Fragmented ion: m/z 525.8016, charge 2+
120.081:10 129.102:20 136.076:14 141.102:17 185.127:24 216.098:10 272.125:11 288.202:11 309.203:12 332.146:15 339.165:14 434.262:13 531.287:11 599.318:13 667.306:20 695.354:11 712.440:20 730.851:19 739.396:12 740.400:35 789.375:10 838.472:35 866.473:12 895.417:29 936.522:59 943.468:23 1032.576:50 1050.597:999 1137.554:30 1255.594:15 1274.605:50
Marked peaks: y(1) = 185.127, y(6) = 712.440, b(3) = 339.165, b(5) = 599.318, b(8) = 866.473, precursor = 1050.597, immonium F = 120.081
Proposed sequence: R[+10.0083]GDFIPGLR[+10.0083]
How sure: 0.45
Other contenders: none found
Neutral mass: 1049.589 Da

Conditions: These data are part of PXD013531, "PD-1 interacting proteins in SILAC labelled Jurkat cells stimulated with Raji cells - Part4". Organism: Homo sapiens. Sample conditions: strain: Jurkat T cells with heavy-labelled Raji B cells; material: PD-1-OST affinity-purified complexes from cell lysate; extract: Strep-Tactin affinity purification. Proteolysis was carried out with trypsin. Note that the instrument was Orbitrap Fusion Lumos. Where isotope peaks gave a fragment's charge, it was converted to its singly charged m/z.